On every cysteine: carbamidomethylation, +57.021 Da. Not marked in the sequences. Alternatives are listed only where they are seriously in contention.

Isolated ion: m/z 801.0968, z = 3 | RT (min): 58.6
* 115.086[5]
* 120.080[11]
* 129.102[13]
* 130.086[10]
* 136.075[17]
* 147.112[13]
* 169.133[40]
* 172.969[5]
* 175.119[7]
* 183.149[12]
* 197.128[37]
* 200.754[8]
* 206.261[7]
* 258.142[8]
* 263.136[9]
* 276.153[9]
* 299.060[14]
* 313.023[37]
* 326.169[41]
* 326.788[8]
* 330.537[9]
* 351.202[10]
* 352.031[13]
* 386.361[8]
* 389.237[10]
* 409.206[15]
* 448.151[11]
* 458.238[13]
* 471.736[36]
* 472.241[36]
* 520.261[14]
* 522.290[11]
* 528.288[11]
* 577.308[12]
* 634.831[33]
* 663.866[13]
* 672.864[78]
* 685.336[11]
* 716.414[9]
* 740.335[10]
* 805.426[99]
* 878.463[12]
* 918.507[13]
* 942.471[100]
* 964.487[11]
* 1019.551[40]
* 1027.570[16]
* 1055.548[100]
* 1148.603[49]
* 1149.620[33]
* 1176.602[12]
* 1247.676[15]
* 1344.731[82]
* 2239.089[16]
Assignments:
y(1) +K: 147.112
y(2) +E: 276.153
y(3) +I: 389.237
y(7): 805.426
y(8) +I: 918.507
y(9) +T: 1019.551
y(10) +E: 1148.603
y(11) +V: 1247.676
y(12) +P: 1344.731
y(12)^2+: 672.864
y(1)-H2O: 129.102
y(1)-NH3: 130.086
y(2)-H2O: 258.142
y(12)-H2O^2+: 663.866
b(4)-H2O: 458.238
internal PVE: 326.169
Peptide matches:
  ISKM[+15.9949]EPLEIPVETITSEVIEK (probable, 90%)
Mods: oxidation on M4
Molecular formula: C106H181N23O37S
Calculated mass: 2400.2709 Da
Mass error: -1.0 ppm
Explained intensity: 40%
Cleavages seen: 9 of 20
From protein: Cryptochrome-1 (CRY1, Q16526)
Neutral mass: 2400.269 Da

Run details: Sample species: Homo sapiens. Method used for fragmentation: HCD.